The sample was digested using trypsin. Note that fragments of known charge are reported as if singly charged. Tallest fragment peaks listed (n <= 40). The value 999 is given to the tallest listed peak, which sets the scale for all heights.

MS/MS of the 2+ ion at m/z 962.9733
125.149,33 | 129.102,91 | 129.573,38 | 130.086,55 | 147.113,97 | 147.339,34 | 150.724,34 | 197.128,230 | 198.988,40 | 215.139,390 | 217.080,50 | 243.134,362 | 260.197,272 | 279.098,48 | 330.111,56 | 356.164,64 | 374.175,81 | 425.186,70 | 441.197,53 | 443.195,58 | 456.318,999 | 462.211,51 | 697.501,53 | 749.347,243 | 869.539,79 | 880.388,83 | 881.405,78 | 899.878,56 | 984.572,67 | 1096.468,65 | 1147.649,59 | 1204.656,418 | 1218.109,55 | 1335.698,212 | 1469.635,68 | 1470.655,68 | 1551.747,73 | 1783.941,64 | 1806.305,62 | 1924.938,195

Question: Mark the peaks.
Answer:
y1 147.113
y2 260.197
y4 456.318
y6 697.501
y8 869.539
y9 984.572
y11 1204.656
y12 1335.698
b2 243.134
b3 374.175
b13 1469.635
y1-H2O 129.102
y1-NH3 130.086
b3-H2O 356.164
b4-H2O 443.195
b16-NH3 2+ 881.405
a2 215.139
precursor 1924.938
int(PV) 197.128
int(SE) 217.080
int(YD) 279.098

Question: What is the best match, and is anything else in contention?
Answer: {"ELMSEMGYDGDKIPVIK": 0.99}

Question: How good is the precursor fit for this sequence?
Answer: A theoretical m/z of 962.9734 puts the error at -0.1 ppm.